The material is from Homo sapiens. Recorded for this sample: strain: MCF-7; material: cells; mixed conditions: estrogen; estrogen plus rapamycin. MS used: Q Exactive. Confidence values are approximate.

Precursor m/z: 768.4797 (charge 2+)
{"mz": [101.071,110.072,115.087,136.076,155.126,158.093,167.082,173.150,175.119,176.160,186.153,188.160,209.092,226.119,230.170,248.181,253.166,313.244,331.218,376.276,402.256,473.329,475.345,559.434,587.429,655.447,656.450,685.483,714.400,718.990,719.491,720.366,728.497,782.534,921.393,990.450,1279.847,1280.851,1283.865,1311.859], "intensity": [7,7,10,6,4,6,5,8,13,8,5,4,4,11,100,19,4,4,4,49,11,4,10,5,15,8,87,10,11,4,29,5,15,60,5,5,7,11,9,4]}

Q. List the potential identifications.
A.
* [TMT6plex]-K[TMT6plex]S[Phospho]PPLVK[TMT6plex] - almost certain

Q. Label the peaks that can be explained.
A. {"y1": 376.276, "y2": 475.345, "y4": 685.483, "y5": 782.534, "b1": 587.429, "b2-H3PO4": 656.450, "a1": 559.434, "parent-H3PO4²⁺": 719.491, "intact tag": 230.170}

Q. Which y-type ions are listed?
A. y1, y2, y4 and y5.

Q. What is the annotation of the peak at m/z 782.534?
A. The signal at m/z 782.534 corresponds to y5, namely the last 5 residues (PPLVK), charge 1+.

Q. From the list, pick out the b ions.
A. b1.

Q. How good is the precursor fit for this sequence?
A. Calculated m/z 768.4801 implies an error of -0.5 ppm.